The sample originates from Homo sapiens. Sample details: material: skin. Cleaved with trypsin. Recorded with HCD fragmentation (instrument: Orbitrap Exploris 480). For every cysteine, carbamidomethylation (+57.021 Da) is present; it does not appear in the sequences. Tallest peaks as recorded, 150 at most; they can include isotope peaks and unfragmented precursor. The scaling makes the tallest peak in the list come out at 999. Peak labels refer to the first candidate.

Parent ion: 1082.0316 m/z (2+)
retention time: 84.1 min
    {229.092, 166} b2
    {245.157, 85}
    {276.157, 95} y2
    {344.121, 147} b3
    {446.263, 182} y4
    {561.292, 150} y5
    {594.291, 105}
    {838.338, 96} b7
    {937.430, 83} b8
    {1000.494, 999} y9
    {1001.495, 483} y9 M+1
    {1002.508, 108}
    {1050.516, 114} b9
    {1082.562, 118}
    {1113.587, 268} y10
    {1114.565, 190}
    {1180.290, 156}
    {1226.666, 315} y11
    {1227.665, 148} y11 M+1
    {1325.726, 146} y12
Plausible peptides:
1. NNDLSM(ox)FVLLPNDIDGLEK, probability 99%
Elemental formula: C94H151N23O33S
Precursor error: -3.6 ppm
Explained intensity: 82%
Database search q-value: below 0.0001
Protein: Serpin B13 (SERPINB13, Q9UIV8)